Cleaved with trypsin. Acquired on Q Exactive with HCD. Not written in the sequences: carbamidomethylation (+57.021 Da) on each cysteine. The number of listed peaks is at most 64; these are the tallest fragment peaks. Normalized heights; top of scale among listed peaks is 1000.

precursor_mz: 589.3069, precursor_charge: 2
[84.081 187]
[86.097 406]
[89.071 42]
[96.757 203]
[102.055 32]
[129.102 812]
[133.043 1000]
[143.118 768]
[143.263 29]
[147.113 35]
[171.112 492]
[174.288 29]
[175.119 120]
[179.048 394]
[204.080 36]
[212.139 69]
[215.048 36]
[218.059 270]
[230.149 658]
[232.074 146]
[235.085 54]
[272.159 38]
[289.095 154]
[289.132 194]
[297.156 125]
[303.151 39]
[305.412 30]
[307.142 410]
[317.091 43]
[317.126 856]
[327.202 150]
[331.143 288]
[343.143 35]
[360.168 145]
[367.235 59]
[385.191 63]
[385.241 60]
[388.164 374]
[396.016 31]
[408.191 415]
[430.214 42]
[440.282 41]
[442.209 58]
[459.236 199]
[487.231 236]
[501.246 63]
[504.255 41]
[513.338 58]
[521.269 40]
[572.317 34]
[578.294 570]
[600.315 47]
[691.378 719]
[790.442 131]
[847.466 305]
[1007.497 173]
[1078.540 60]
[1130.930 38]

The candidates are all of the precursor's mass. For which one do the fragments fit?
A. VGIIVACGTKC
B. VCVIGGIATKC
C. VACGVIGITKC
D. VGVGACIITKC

Candidate C, VACGVIGITKC. Matches (b and y ions) = 4 for A, 4 for B, 16 for C and 5 for D.

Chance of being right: 0.99
Peak labels:
179.048: y1
307.142: y2
408.191: y3
521.269: y4
578.294: y5
691.378: y6
790.442: y7
847.466: y8
1007.497: y9
504.255: y9²⁺
1078.540: y10
171.112: b2
331.143: b3
388.164: b4
487.231: b5
600.315: b6
289.132: y2-H2O
143.118: a2
360.168: a4
459.236: a5
572.317: a6
204.080: internal AC-CO
212.139: internal TK-H2O
218.059: internal CG
230.149: internal TK
232.074: internal AC
272.159: internal GIT
289.095: internal ACG
317.126: internal CGV
327.202: internal GVIG
385.241: internal IGIT
84.081: imm K-NH3
86.097: imm L/I
133.043: imm C(cam)